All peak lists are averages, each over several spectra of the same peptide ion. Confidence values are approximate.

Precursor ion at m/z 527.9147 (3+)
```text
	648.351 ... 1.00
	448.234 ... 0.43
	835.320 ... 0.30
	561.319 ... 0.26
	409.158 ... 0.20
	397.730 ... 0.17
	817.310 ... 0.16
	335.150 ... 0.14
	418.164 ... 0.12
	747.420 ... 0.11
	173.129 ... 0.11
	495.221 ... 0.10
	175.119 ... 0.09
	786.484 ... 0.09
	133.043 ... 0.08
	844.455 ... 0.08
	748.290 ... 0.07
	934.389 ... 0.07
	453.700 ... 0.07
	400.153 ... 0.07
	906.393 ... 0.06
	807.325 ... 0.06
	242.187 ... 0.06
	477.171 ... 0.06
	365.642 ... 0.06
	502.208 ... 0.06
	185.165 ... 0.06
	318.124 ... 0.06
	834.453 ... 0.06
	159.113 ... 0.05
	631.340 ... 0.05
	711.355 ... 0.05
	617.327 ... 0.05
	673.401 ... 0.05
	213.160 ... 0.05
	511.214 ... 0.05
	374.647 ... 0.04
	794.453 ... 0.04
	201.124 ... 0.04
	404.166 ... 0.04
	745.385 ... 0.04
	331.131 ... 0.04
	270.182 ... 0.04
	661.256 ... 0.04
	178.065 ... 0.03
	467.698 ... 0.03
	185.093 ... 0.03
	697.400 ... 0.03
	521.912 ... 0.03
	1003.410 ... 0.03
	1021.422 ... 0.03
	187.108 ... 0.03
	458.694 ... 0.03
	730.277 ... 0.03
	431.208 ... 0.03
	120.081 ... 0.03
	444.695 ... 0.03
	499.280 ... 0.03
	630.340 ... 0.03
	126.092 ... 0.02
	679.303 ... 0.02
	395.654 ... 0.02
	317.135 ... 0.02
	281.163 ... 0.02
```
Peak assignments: 175.119: y1, 335.150: y2, 448.234: y3, 561.319: y4, 281.163: y4++, 648.351: y5, 747.420: y6, 834.453: y7, 631.340: y11++, 711.355: y12++, 477.171: b3, 661.256: b5, 331.131: b5++, 748.290: b6, 374.647: b6++, 835.320: b7, 418.164: b7++, 934.389: b8, 467.698: b8++, 1021.422: b9, 511.214: b9++, 317.135: y2-H2O, 318.124: y2-NH3, 431.208: y3-NH3, 630.340: y5-H2O, 730.277: b6-H2O, 365.642: b6-H2O++, 817.310: b7-H2O, 409.158: b7-H2O++, 458.694: b8-H2O++, 1003.410: b9-H2O, 502.208: b9-H2O++, 133.043: a1, 807.325: a7, 906.393: a8, 521.912: precursor-H2O+++, 159.113: int SV-CO, 173.129: int SL-CO, 185.093: int PS, 187.108: int SV, 201.124: int SL
Sequence: C[Carbamidomethyl]C[Carbamidomethyl]RPSSSVSLLC[Carbamidomethyl]R
Assignment confidence: 0.99
Other contenders: none
Mods: carbamidomethylation on C1, carbamidomethylation on C2 and carbamidomethylation on C12
Elemental formula: C61H108N22O21S3
Monoisotopic mass: 1580.7222 Da
Bond coverage: 11 of 12

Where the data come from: The origin of the sample is Homo sapiens. Method used for fragmentation: HCD.